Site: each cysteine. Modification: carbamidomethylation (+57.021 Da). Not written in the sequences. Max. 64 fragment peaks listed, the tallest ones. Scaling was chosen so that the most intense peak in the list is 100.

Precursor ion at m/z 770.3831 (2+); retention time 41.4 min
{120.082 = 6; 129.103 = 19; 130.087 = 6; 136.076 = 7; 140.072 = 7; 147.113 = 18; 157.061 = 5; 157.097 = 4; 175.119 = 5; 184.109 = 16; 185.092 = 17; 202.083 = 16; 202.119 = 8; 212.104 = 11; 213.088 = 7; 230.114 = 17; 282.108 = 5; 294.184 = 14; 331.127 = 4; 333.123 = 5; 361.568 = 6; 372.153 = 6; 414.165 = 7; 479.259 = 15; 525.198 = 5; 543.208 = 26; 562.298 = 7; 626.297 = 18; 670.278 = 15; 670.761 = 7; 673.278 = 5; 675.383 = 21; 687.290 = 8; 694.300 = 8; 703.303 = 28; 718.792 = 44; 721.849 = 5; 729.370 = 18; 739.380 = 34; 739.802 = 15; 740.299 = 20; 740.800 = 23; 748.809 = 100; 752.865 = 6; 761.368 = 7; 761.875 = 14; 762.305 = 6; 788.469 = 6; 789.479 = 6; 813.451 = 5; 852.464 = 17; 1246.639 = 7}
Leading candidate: QTSNEQILM[Oxidation]NAFK
ID confidence: confident
PTMs: oxidation on M9; Calculated mass: 1538.7399 Da; Share of listed intensity explained: 44%; Bonds covered: 7 of 12; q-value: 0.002
Peak annotations: y1 = 147.11, y2 = 294.18, y4 = 479.26, y5 = 626.30, y6 = 739.38, y7 = 852.46, b2 = 230.11, y1-18 = 129.10, y1-17 = 130.09, y5-64 = 562.30, y6-64 = 675.38, y7-64 = 788.47, y11-64 = 1246.64, b2-18 = 212.10, b2-17 = 213.09, b4-17 = 414.17, b5-17 = 543.21, b6-18 = 670.28, a2 = 202.12, precursor-18(2+) = 761.37, precursor-17(2+) = 761.88, internal SNE = 331.13, internal M[Oxidation]NA = 333.12, internal NEQ = 372.15, imm F = 120.08

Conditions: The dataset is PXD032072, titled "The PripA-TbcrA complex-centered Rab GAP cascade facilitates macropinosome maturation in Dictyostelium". In terms of species, the sample is from Dictyostelium discoideum. Cleavage enzyme: trypsin. Acquisition: HCD on Q Exactive.